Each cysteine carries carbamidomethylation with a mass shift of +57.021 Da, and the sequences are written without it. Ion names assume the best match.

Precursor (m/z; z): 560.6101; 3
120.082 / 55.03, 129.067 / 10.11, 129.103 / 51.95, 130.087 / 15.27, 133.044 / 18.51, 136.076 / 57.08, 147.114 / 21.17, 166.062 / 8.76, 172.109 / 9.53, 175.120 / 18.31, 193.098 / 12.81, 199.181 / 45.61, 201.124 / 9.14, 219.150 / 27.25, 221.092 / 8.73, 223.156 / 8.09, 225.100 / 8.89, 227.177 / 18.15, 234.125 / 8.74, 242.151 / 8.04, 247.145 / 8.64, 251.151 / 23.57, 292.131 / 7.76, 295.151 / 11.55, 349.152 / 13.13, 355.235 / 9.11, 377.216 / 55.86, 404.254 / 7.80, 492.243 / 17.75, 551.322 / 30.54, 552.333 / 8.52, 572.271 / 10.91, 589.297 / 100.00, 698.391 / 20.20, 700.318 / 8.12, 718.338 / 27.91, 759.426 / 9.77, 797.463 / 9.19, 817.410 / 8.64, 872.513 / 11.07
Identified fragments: 377.216 y3+ +STR(+14.02) | 492.243 y4+ +D | 589.297 y5+ +P | 295.151 y5++ | 718.338 y6+ +E | 817.410 y7+ +V | 227.177 b2+ +II | 355.235 b3+ +Q | 172.109 y1-NH3+ | 572.271 y5-NH3+ | 199.181 a2+ | 193.098 int GY-CO | 221.092 int GY | 242.151 int IQ | 292.131 int YQ | 349.152 int QGY | 133.044 imm(C(cam)) | 136.076 imm(Y)
First choice: IIQGYQCVEPDSTR(+14.02)
Conf.: 0.55
Next best: IIQGYQCVEPD(+14.02)STR, 0.15
Positional isomers that this scan does not fully resolve.
Neutral mass: 1678.808 Da

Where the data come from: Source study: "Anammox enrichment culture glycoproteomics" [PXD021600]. Species listed for the study: Candidatus Kuenenia stuttgartensis and Candidatus Brocadia sapporoensis. Experimental condition: material: enrichment culture biomass. Protease used: trypsin. Instrument and fragmentation method: Q Exactive, HCD.